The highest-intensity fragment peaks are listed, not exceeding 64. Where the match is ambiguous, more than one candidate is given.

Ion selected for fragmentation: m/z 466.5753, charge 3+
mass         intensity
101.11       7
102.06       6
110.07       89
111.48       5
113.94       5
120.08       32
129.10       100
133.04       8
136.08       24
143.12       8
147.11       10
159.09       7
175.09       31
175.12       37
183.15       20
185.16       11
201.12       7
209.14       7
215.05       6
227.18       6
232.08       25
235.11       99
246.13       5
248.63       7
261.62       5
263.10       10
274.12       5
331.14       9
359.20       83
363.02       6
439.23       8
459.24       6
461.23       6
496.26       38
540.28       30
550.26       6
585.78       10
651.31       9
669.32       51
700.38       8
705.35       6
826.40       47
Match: KVAC[Carbamidomethyl]IGAW[Oxidation]HPSR
Confidence: fairly high, 90%
Other contenders: none found
Mods: carbamidomethylation on C4 and oxidation on W8
Chemical formula: C61H96N20O16S
Calculated monoisotopic mass: 1396.7034 Da
Mass error: +0.5 ppm
Source protein: Large ribosomal subunit protein uL3 (rpl-3, P50880)
Order not shown by the fragments: K1-V2, G6-A7, P10-S11
Labelled peaks:
m/z 101.11: a1
m/z 110.07: imm. H
m/z 133.04: imm. C(cam)
m/z 159.09: imm. W
m/z 175.12: y1
m/z 248.63: y4²⁺
m/z 331.14: internal VAC[Carbamidomethyl]
m/z 359.20: y3
m/z 459.24: b4
m/z 461.23: y8-H2O²⁺
m/z 496.26: y4
m/z 550.26: y9²⁺
m/z 585.78: y10²⁺
m/z 700.38: b7
m/z 826.40: y7

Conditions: The sample is from Caenorhabditis elegans. Conditions of this sample: material: whole animals, neuronal proteins labelled by TurboID; genotype: pkc-1(nj3) loss of function; pan-neuronal TurboID; time: young adult; extract: streptavidin-enriched proteins, total peptides. The protease used was trypsin. Instrument: Q Exactive HF, HCD.